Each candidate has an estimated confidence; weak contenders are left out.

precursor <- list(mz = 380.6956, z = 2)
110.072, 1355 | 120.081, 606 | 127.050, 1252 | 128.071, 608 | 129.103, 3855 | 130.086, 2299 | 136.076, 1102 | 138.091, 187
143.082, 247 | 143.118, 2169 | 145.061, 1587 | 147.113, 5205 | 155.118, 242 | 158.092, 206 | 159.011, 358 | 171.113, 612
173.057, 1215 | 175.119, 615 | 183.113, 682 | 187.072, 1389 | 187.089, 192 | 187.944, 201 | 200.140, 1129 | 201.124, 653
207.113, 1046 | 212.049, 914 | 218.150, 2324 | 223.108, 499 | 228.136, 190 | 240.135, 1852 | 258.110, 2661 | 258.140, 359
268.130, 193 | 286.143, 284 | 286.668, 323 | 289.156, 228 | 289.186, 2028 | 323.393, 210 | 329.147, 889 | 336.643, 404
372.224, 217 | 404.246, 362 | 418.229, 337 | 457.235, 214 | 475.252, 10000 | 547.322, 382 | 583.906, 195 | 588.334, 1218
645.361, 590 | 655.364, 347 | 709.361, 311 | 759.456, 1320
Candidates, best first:
1. DGLGEAAK, 0.99
Modified residues: none
Molecular formula: C31H53N9O13
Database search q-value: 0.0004
Species: Bacillus subtilis
Observed mass: 759.377 Da
Order not shown by the fragments: none
Peak assignments: 129.103 (y1-H2O); 130.086 (y1-NH3); 143.082 (int(AA)); 143.118 (int(GL-CO)); 145.061 (a2); 147.113 (y1); 171.113 (int(GL)); 173.057 (b2); 187.072 (int(GE)); 200.140 (y2-H2O); 201.124 (y2-NH3); 218.150 (y2); 228.136 (int(GLG)); 258.110 (int(GEA)); 258.140 (a3); 268.130 (b3-H2O); 286.143 (b3); 289.186 (y3); 329.147 (int(GEAA)); 418.229 (y4); 457.235 (y5-H2O); 475.252 (y5); 588.334 (y6); 645.361 (y7)

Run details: Species of origin: Bacillus subtilis subsp. subtilis str. 168. Enzymatic digestion was performed using trypsin. MS used: Q Exactive.